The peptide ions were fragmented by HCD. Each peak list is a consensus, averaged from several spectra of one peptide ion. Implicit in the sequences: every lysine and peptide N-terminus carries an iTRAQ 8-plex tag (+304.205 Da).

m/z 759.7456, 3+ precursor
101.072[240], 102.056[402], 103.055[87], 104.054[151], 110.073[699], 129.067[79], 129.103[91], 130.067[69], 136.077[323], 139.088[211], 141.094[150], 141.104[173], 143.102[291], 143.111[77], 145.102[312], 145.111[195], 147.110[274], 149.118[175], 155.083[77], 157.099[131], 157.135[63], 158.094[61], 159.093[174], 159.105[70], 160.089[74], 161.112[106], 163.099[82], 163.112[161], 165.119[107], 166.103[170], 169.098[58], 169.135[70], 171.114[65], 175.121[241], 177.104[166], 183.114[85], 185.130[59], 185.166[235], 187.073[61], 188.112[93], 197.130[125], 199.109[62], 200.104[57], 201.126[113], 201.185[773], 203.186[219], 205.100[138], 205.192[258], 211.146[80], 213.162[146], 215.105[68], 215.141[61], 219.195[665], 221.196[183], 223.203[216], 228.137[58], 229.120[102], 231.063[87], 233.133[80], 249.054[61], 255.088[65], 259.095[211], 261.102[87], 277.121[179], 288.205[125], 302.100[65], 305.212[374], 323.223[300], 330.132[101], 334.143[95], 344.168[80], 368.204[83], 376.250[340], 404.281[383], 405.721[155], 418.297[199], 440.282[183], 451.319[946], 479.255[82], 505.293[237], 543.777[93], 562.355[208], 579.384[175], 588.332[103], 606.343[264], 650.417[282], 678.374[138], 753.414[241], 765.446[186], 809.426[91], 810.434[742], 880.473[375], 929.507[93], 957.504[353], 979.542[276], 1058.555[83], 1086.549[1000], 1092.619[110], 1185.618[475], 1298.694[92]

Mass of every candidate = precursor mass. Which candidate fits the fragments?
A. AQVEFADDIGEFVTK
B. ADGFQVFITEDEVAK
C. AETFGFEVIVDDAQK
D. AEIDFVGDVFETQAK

AETFGFEVIVDDAQK, labeled C. Matches among the b and y ions: 2 for A, 3 for B, 16 for C and 7 for D.

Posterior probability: 0.99
Fragment matches: b7 at 1086.549; y1 at 451.319; b5 at 810.434; b8 at 1185.618; imm. E at 102.056; y5 at 880.473; tag ion at 305.212; b6 at 957.504; b1 at 376.250; y3 at 650.417; y6 at 979.542; b3 at 606.343; b4 at 753.414; imm. Q at 101.072; b2 at 505.293; y2-NH3 at 562.355; y4 at 765.446; y2 at 579.384; y7 at 1092.619; b3-H2O at 588.332; internal VDD at 330.132; internal GFE at 334.143; a6 at 929.507; b9 at 1298.694; a7 at 1058.555; internal DDA at 302.100